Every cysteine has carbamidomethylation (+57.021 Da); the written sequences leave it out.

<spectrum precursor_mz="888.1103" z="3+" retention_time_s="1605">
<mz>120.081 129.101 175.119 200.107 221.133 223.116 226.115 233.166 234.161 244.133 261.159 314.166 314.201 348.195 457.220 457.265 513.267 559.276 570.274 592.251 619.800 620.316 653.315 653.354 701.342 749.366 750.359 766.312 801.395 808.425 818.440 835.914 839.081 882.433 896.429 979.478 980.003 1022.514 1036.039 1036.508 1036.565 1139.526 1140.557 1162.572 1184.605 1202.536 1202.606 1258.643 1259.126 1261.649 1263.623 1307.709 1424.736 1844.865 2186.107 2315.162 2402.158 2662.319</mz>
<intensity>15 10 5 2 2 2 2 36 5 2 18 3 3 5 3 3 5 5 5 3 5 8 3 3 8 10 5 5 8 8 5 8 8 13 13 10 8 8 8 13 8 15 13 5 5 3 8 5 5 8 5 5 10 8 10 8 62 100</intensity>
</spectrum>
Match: FLSEDILTRGEYVDKFEYQGPR (confidence 99%)
Modifications: none
Elemental formula: C121H180N30O38
Monoisotopic mass: 2661.3075 Da
Explained intensity: 67%
Bonds covered: 13 of 21
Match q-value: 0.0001
Stretches of unproven order: F1-L2, T8-E11, D14-K15, Y18-P21
Labelled peaks:
120.081	imm(F)
175.119	y1
233.166	a2
261.159	b2
348.195	b3
570.274	y9++
592.251	b5
619.800	y10++
620.316	y5
701.342	y11++
749.366	y6
801.395	y20+++
818.440	b7
882.433	prec-NH3+++
896.429	y7
979.478	y16++
1036.039	y17++
1139.526	y9
1261.649	b11
1844.865	y15
2186.107	y18
2315.162	y19
2402.158	y20
2662.319	prec

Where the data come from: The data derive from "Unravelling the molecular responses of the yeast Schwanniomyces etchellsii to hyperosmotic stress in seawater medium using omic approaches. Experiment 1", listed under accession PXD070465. Conditions of this sample: organism: Schwanniomyces etchellsii; strain: CECT 11406; material: yeast cells. The digesting enzyme was trypsin. MS/MS acquired on TripleTOF 6600+.